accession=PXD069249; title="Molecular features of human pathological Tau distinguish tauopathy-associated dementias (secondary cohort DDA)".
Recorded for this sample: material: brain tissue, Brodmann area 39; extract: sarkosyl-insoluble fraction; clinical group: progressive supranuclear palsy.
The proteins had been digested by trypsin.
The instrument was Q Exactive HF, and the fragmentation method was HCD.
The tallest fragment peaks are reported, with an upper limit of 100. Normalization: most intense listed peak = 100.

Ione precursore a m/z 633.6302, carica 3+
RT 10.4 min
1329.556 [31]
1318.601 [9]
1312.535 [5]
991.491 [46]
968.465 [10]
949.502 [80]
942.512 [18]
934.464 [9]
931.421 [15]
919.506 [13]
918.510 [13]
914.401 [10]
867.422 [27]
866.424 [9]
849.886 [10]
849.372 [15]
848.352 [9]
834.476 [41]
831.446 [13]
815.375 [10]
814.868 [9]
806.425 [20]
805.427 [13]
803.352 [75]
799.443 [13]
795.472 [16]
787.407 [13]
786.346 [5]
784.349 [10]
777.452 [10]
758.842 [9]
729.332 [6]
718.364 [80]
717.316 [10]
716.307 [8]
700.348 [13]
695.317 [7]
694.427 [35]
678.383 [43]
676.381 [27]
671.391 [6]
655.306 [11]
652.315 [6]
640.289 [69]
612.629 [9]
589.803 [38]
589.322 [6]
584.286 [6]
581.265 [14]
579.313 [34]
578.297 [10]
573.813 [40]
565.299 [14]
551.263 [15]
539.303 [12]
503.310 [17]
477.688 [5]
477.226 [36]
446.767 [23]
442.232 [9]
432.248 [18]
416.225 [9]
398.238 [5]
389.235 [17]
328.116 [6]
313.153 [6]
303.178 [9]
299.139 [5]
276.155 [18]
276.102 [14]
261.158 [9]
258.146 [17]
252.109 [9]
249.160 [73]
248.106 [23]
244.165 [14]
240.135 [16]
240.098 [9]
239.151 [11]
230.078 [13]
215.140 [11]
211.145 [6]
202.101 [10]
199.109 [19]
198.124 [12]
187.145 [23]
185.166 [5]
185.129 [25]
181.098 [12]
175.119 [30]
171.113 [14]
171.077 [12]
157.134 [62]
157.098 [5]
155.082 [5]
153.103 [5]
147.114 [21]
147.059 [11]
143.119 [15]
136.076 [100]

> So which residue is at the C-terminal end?
Residue: arginine (R).

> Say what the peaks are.
136.076 = Imm-Y; 157.134 = a2; 175.119 = y1; 185.129 = b2; 303.178 = y2; 328.116 = PDD internal; 442.232 = b4; 477.226 = y3; 640.289 = y4; 729.332 = y11²⁺; 784.349 = y12-H2O²⁺; 803.352 = y5; 849.372 = y13-NH3²⁺; 931.421 = y6; 968.465 = b9; 1312.535 = y10-NH3; 1329.556 = y10

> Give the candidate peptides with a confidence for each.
{"ALEQKPDDAQYYC(pam)QR": "99%"}